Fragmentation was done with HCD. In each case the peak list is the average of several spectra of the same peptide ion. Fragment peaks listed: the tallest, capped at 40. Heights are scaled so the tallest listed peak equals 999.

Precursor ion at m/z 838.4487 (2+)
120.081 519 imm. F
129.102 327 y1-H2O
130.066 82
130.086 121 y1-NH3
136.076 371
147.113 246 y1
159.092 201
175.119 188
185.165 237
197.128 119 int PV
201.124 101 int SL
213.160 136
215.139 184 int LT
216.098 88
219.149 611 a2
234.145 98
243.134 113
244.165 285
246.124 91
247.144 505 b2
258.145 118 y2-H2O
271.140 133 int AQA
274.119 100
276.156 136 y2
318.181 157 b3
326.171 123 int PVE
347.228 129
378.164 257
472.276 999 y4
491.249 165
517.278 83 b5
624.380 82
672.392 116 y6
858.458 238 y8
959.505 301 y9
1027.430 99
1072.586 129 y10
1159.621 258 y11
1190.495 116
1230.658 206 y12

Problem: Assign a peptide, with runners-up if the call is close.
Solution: FVAQASLTGESLPVEK (confidence 0.99)

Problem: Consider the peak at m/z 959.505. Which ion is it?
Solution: The signal at m/z 959.505 is annotated y9: the last 9 residues (TGESLPVEK), charge 1+.